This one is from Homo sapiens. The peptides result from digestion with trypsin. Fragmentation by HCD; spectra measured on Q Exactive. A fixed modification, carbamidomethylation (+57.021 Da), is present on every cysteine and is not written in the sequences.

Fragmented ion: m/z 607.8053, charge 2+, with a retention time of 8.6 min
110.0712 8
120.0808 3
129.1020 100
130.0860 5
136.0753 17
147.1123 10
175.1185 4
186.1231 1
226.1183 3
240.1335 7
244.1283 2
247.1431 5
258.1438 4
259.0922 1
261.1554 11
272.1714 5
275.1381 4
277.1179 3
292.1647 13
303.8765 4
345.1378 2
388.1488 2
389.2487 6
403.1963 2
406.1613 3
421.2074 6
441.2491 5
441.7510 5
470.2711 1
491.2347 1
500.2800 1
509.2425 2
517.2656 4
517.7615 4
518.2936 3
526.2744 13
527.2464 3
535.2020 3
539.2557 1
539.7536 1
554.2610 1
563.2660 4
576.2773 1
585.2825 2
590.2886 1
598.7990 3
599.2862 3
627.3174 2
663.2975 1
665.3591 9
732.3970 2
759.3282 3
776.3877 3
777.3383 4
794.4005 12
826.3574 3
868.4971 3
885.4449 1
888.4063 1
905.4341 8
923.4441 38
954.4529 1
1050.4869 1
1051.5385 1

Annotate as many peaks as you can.
immonium F (120.08), y1-H2O (129.10), y1-NH3 (130.09), immonium Y (136.08), y1 (147.11), int KE-H2O (240.13), y2-NH3 (244.13), int KE (258.14), int EE (259.09), y2 (261.16), b2-NH3 (275.14), int EF (277.12), b2 (292.16), int EEF-H2O (388.15), y3 (389.25), b3-H2O (403.20), int EEF (406.16), b3 (421.21), y4-H2O (500.28), y8-H2O 2+ (517.27), y8-NH3 2+ (517.76), y4 (518.29), y8 2+ (526.27), int EEFE (535.20), p-H2O 2+ (598.80), p-NH3 2+ (599.29), y5 (665.36), y6-H2O (776.39), y6 (794.40), b6 (826.36), y7-H2O (905.43), y7 (923.44), b7 (954.45), b8-H2O (1050.49), y8 (1051.54)

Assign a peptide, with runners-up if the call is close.
YKEEFEKNK (confident, 99%)

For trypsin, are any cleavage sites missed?
The sequence shows 2: after K2 and K7.

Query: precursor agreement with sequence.
The expected m/z is 607.8062, making the error -1.5 ppm.